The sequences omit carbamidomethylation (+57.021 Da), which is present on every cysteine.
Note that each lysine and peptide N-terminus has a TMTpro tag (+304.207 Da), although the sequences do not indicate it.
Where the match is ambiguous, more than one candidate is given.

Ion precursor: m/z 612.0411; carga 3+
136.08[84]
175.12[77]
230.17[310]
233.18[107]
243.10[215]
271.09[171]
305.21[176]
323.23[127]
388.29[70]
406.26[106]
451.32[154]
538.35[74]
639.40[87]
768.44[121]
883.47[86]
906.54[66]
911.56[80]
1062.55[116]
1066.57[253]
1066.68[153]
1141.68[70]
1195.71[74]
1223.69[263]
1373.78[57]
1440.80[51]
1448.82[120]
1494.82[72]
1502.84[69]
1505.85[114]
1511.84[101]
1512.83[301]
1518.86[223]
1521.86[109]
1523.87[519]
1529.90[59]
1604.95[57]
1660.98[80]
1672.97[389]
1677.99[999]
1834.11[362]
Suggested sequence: TLKDETSK (prob. 0.90)
Chemical formula: C62[13C]21H143N13[15N]6O25 | Calculated mass: 1833.1029 Da | Mass error: -0.8 ppm | Bond coverage: 6 of 7 | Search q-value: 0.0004 | Organism: Python bivittatus | Order taken from the database: L2-K3
Assigned peaks: [(1834.11, "parent"), (305.21, "whole tag"), (451.32, "y1"), (1066.68, "b4"), (768.44, "y4"), (406.26, "b1"), (639.40, "y3"), (883.47, "y5"), (538.35, "y2"), (1195.71, "b5")]

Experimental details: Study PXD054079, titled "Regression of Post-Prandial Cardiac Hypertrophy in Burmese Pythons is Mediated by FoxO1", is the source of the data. The analysed material came from Python bivittatus. Experimental condition: material: heart ventricle tissue; mixed: pooled feeding timepoints (TMT multiplex). Proteins were digested with trypsin. MS instrument: Q Exactive HF-X. Fragment m/z values are singly charged equivalents where a charge could be assigned, and as recorded otherwise.